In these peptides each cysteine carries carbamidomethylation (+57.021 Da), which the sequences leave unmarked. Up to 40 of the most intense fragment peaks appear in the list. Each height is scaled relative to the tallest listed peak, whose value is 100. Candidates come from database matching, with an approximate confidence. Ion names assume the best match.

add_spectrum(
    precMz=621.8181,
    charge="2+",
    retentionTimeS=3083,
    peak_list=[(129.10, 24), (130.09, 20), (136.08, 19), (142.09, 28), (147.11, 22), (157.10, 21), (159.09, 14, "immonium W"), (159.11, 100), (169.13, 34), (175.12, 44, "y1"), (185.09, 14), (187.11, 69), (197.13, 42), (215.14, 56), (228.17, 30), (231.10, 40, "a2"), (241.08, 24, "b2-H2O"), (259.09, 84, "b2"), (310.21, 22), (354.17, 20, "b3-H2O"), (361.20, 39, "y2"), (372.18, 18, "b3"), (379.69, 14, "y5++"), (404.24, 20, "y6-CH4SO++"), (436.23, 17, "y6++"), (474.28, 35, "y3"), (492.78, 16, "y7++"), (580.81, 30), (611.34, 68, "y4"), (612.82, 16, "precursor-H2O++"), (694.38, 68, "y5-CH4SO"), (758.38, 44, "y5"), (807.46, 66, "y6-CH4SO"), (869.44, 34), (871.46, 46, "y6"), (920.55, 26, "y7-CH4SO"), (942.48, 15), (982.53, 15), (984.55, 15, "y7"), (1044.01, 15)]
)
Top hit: EEILM(+15.99)HLWR (99%)
Calculated mass: 1241.6227 Da; Precursor error: -0.8 ppm; Backbone bonds with an ion: 7 of 8; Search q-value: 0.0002; Source protein: Beta-Ala-His dipeptidase (CNDP1, Q96KN2); Protein's organism: Homo sapiens; Measured neutral mass: 1241.622 Da; Order taken from the database: none

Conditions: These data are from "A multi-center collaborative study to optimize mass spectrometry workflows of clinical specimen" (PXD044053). Sample origin: Homo sapiens. Proteins were subjected to digestion with trypsin. Frag. method: HCD.